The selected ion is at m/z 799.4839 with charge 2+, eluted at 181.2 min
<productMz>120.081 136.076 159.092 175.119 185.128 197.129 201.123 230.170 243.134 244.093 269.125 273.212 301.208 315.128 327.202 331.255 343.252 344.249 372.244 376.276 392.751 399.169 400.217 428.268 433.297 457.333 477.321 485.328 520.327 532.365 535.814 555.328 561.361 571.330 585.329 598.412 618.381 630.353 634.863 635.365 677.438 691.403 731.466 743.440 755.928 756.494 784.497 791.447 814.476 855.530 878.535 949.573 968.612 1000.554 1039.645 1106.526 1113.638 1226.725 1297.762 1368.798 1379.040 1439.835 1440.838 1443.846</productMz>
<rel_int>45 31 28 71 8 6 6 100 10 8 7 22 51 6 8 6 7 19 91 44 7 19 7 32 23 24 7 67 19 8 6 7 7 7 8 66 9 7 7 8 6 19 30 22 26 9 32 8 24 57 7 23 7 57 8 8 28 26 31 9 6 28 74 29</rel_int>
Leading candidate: [+229.1629]-AALLWALAAALER
How sure: 99%
Modifications: a TMT 6/10/11-plex tag on the N-terminus; Error: -1.4 ppm; Matched intensity: 59%; Source protein: Aldehyde dehydrogenase family 16 member A1 (ALDH16A1, Q8IZ83); Residues: 589-601; Residues the ladder does not order: A9-E12
Fragment matches: 159.092 = Imm-W, 175.119 = y1, 185.128 = internal AL, 230.170 = whole tag, 243.134 = internal LE, 273.212 = a1, 301.208 = b1, 327.202 = internal ALAA, 344.249 = a2, 372.244 = b2, 400.217 = y3-17, 457.333 = a3, 485.328 = b3, 598.412 = b4, 630.353 = y6, 743.440 = y7, 756.494 = a5, 784.497 = b5, 814.476 = y8, 855.530 = b6, 968.612 = b7, 1000.554 = y9, 1039.645 = b8, 1113.638 = y10, 1226.725 = y11, 1297.762 = y12

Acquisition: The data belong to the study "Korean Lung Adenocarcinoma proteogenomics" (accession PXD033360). Sample origin: Homo sapiens. Sample details: material: lung tissue; clinical group: never-smoker lung adenocarcinoma without EGFR or ALK alteration; extract: tryptic peptides, high-pH reversed-phase fraction, global proteome; fraction: 20. Digestion enzyme: trypsin. These are HCD spectra acquired on Q Exactive.